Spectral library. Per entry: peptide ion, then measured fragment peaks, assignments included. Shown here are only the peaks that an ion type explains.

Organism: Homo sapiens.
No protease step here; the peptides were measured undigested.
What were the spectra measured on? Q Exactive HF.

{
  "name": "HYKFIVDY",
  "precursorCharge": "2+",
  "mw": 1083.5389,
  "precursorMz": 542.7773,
  "peakList": [[86.097,999,"immonium L/I"],[110.072,931,"immonium H"],[84.081,412,"immonium K-NH3"],[182.081,341,"y1"],[136.076,327,"immonium Y"],[120.081,322,"immonium F"],[301.130,252,"b2"],[273.134,195,"a2"],[297.108,187,"y2"],[558.281,144,"b4-H2O"],[689.375,115,"b5"],[661.384,96,"a5"],[576.290,86,"b4"],[215.103,76,"internal VD"],[88.040,65,"immonium D"],[292.168,61,"internal YK"],[233.167,49,"internal FI-CO"],[429.229,46,"b3"],[261.158,46,"internal FI"],[187.109,44,"internal VD-CO"]]
}
Conf.: very strong, 99%

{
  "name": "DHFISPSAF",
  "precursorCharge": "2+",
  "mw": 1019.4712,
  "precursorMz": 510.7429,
  "peakList": [[166.086,999,"y1"],[120.081,920,"immonium F"],[400.161,632,"b3"],[253.093,559,"b2"],[513.245,230,"b4"],[600.277,230,"b5"],[582.267,175,"b5-H2O"],[86.097,159,"immonium L/I"],[237.123,143,"y2"],[766.350,78,"b7-H2O"],[110.071,72,"immonium H"],[485.249,55,"a4"],[185.092,54,"internal SP"],[382.150,49,"b3-H2O"],[167.081,48,"internal SP-H2O"],[225.098,42,"a2"],[784.359,33,"b7"],[157.097,33,"internal SP-CO"],[285.134,33,"internal HF"],[238.119,32,"internal PSA-H2O"],[159.076,28,"internal SA"],[235.082,25,"b2-H2O"],[348.192,23,"internal FIS"],[201.123,19,"internal IS"],[421.205,16,"y4"],[256.128,15,"internal PSA"]]
}
Conf.: very strong, 99%

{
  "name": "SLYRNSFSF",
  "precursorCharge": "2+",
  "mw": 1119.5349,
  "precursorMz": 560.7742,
  "peakList": [[120.081,999,"immonium F"],[166.086,644,"y1"],[173.128,584,"a2"],[86.097,445,"immonium L/I"],[136.075,299,"immonium Y"],[253.118,286,"y2"],[840.435,242,"a7"],[920.422,162,"y7"],[721.363,135,"b6"],[201.123,116,"b2"],[927.465,114,"a8"],[868.432,100,"b7"],[693.363,93,"a6"],[235.107,73,"y2-H2O"],[87.056,67,"immonium N"],[955.455,57,"b8"],[757.359,41,"y6"],[634.333,39,"b5"],[937.450,38,"b8-H2O"]]
}
Conf.: very strong, 99%

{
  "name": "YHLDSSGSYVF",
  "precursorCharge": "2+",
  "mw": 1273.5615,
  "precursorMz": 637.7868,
  "peakList": [[136.076,999,"immonium Y"],[120.081,628,"immonium F"],[166.086,340,"y1"],[829.342,252,"b8-H2O"],[301.131,220,"b2"],[110.071,182,"immonium H"],[847.349,146,"b8"],[366.177,133,"internal HLD"],[265.155,95,"y2"],[414.213,89,"b3"],[992.400,73,"b9-H2O"],[529.237,61,"b4"],[760.315,57,"b7"],[1010.413,50,"b9"],[616.269,46,"b5"],[251.148,43,"internal HL"],[223.154,38,"internal HL-CO"]]
}
Conf.: very strong, 99%